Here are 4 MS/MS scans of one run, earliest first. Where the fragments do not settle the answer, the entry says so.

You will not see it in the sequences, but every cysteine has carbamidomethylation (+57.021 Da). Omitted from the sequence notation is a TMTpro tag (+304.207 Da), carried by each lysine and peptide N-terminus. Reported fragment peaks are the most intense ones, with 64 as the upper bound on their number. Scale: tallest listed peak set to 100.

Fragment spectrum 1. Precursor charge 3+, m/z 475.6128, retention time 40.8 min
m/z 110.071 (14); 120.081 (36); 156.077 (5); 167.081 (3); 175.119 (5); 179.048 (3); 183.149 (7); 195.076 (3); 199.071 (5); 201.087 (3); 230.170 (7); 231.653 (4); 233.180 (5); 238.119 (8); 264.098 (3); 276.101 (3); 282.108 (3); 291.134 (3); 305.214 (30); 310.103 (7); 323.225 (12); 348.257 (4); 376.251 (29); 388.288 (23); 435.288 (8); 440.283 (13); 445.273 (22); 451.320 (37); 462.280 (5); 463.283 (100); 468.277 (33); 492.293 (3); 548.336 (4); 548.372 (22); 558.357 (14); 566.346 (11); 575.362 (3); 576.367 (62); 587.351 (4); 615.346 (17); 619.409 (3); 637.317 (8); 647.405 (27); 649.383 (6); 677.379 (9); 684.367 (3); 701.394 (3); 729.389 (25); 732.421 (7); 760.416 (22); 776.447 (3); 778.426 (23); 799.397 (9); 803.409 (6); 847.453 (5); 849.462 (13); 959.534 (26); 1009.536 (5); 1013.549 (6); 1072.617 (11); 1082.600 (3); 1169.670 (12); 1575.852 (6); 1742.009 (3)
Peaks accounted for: 451.320 -> y1 | 566.346 -> y2 | 649.383 -> y3 | 778.426 -> y4 | 849.462 -> y5 | 376.251 -> b1 | 463.283 -> b2 | 576.367 -> b3 | 647.405 -> b4 | 776.447 -> b5 | 548.336 -> y2-H2O | 760.416 -> y4-H2O | 445.273 -> b2-H2O | 558.357 -> b3-H2O | 348.257 -> a1 | 435.288 -> a2 | 548.372 -> a3 | 619.409 -> a4 | 199.071 -> internal-T(-18.01)D | 201.087 -> internal-AE | 305.214 -> whole tag
Likeliest peptide: ASLAET(-18.01)DK - 85%; ASLAETD(-18.01)K - 5%
Too few site-determining ions to place the modification firmly.
Elemental formula: C50[13C]14H107N11[15N]4O20; Precursor neutral mass: 1423.817 Da

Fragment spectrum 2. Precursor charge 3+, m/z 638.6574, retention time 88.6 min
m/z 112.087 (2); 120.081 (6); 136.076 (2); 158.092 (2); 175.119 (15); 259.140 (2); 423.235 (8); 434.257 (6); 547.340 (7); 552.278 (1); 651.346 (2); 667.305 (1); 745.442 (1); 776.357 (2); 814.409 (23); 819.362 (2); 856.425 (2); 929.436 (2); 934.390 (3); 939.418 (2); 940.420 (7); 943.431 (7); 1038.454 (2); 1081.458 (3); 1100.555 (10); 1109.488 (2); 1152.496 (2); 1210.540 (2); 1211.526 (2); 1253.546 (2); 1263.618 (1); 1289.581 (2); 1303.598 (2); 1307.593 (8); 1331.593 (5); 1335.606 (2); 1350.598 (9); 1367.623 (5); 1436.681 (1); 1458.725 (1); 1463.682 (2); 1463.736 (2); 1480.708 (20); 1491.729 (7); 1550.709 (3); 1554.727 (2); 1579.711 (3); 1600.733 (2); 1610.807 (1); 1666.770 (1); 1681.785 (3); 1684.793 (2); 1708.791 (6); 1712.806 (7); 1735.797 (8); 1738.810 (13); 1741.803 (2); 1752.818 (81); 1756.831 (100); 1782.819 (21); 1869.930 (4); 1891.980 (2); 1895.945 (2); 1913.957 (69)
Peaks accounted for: 175.119 -> y1 | 423.235 -> y3 | 552.278 -> y4 | 651.346 -> y5 | 814.409 -> y6 | 1367.623 -> y11 | 1480.708 -> y12 | 434.257 -> b1 | 547.340 -> b2 | 745.442 -> b4 | 1100.555 -> b7 | 1263.618 -> b8 | 1491.729 -> b10 | 158.092 -> y1-NH3 | 259.140 -> y2-NH3 | 934.390 -> y7-NH3 | 1081.458 -> y8-NH3 | 1152.496 -> y9-NH3 | 1253.546 -> y10-NH3 | 1350.598 -> y11-NH3 | 1463.682 -> y12-NH3 | 1463.736 -> a10 | 1913.957 -> precursor | 112.087 -> R-NH3 immonium | 120.081 -> F immonium | 136.076 -> Y immonium
Likeliest peptide: ELPTAFDYVEFTR and a sodium ion in place of a proton (+21.982 Da), position not fixed by the fragments - 90%
Precursor neutral mass: 1912.950 Da

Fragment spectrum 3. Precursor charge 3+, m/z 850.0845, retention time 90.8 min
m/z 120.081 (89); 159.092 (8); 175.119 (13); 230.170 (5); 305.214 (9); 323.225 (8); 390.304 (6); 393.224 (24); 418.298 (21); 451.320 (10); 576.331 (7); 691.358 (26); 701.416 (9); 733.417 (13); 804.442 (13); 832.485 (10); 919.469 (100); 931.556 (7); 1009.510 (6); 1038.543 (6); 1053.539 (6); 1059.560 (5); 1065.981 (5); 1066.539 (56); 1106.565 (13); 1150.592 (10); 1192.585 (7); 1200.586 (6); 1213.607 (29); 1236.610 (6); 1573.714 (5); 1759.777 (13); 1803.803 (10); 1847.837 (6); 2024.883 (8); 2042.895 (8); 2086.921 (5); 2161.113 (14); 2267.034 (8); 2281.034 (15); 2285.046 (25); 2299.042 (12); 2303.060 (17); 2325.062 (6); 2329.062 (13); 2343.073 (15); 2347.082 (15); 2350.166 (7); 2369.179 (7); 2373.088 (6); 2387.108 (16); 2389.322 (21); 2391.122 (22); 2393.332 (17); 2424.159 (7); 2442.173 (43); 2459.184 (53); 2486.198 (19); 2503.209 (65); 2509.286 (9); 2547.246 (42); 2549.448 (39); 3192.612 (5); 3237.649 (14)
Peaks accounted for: 175.119 -> y1 | 393.224 -> y3 | 1053.539 -> y9 | 1150.592 -> y10 | 1847.837 -> y16 | 1065.981 -> y19²⁺ | 418.298 -> b1 | 701.416 -> b4 | 390.304 -> a1 | 120.081 -> F immonium | 305.214 -> whole tag
Likeliest peptide: LPADTEVVCAPPTAYIDFAR, carrying a calcium ion in place of two protons (+37.947 Da) at an undetermined site - 40%
Precursor neutral mass: 2547.232 Da

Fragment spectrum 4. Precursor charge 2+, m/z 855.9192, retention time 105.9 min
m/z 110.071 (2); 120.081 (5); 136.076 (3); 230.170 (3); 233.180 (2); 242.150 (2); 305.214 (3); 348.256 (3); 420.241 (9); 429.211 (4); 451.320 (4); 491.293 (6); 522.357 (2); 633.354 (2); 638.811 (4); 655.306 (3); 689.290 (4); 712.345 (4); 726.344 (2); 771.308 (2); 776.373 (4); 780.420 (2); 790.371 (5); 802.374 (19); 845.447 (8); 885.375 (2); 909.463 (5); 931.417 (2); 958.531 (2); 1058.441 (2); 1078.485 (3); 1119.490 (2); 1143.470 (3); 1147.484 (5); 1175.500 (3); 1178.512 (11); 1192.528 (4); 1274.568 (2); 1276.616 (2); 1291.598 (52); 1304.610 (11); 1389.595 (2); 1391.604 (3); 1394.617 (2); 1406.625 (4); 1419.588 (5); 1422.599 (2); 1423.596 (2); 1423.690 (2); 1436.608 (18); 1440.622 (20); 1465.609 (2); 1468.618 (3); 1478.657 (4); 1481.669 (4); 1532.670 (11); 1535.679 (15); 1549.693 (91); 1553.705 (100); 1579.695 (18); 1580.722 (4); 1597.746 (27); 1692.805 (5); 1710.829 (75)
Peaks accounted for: 655.306 -> y5 | 802.374 -> y6 | 931.417 -> y7 | 1078.485 -> y8 | 1192.528 -> y9 | 1291.598 -> y10 | 420.241 -> b1 | 633.354 -> b3 | 780.420 -> b4 | 909.463 -> b5 | 1304.610 -> b8 | 242.150 -> y2-H2O | 1175.500 -> y9-NH3 | 1274.568 -> y10-NH3 | 1276.616 -> a8 | 1710.829 -> precursor | 120.081 -> F immonium | 305.214 -> whole tag
Likeliest peptide: DVNFEFPEFQL, carrying a sodium ion in place of a proton (+21.982 Da) at an undetermined site - 90%
Precursor neutral mass: 1709.824 Da

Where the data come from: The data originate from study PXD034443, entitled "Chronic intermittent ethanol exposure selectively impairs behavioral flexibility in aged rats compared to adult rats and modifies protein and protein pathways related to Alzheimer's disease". Sample species: Rattus norvegicus. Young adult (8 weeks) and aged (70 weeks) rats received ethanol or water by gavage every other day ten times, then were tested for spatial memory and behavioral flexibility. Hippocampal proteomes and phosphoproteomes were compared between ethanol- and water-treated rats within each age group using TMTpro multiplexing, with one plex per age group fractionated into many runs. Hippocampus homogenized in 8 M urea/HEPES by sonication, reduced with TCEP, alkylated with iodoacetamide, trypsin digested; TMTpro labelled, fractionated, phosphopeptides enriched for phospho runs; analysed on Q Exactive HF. Digest: trypsin. Acquisition was done on Q Exactive HF.